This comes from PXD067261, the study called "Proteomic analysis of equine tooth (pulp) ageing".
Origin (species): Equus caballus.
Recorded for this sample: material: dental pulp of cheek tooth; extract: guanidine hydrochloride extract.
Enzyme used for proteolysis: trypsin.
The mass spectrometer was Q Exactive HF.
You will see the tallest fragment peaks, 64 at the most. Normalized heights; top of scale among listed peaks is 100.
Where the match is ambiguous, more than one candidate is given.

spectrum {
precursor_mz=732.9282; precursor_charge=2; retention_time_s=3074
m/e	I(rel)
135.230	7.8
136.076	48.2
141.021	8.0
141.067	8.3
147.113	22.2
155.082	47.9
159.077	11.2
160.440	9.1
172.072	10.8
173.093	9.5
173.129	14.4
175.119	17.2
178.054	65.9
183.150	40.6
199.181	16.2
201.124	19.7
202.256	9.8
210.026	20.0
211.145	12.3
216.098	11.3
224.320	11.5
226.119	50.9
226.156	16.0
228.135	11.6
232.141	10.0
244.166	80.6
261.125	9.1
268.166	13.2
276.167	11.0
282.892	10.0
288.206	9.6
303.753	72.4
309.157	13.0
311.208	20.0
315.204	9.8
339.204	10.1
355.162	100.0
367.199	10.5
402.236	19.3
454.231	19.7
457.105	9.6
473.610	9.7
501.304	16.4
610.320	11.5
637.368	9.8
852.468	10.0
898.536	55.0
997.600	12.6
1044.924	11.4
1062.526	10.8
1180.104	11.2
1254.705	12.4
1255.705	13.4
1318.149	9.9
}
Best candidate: LPGAEVGVLQVSAPK (0.99)
Modified residues: none; Molecular formula: C66H113N17O20; Theoretical neutral mass: 1463.8348 Da; Precursor mass error: +4.8 ppm; Share of listed intensity explained: 47%; Bond coverage: 10 of 14; Protein's organism: Equus caballus; Neutral mass: 1463.842 Da
Fragment assignments: y1 +K 147.113, y2 +P 244.166, y3 +A 315.204, y4 +S 402.236, y5 +V 501.304, y9 898.536, y10 +V 997.600, y13 +GAE 1254.705, b2 +LP 211.145, b3 +G 268.166, b4 +A 339.204, y2-H2O 226.156, a2 183.150, a4 311.208, internal PGA 226.119, internal PGAE 355.162, internal PGAEV 454.231, y13 iso1 1255.705